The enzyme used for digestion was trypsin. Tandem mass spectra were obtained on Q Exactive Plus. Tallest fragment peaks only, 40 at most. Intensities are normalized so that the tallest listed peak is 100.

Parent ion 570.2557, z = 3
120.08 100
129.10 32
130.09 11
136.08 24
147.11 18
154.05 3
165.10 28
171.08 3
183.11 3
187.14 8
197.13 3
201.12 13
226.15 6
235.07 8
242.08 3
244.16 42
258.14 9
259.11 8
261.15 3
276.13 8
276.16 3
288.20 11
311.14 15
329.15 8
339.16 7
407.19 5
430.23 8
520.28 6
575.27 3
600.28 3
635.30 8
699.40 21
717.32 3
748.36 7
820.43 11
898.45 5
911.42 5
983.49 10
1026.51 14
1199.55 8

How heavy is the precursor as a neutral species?
Neutral mass: 1707.745 Da; formula: (m/z − 1.00728) × 3.

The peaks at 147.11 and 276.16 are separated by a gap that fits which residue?
The observed gap, 129.05, agrees with the residue mass of glutamate (E), 129.04.

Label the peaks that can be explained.
120.08 → immonium F
129.10 → y1-H2O+
130.09 → y1-NH3+
136.08 → immonium Y
147.11 → y1+
235.07 → internal-SM(+15.99)
258.14 → y2-H2O+
259.11 → b2-NH3+
276.13 → b2+
276.16 → y2+
407.19 → y3+
520.28 → y4+
600.28 → y10++
635.30 → y5+
717.32 → b12++
820.43 → y7+
983.49 → y8+
1199.55 → y10+

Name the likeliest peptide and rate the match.
FQSM(+15.99)TDYGKDLMEK (confidence 0.99)

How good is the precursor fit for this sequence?
The error is -1.8 ppm relative to the theoretical m/z of 570.2567.

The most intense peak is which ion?
The identity of the m/z 120.08 peak is immonium F: the immonium ion of phenylalanine.

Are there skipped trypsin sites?
1 left uncut: after K9.

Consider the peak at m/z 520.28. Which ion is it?
Peak at m/z 520.28, assigned y4+: the last 4 residues (LMEK), charge 1+.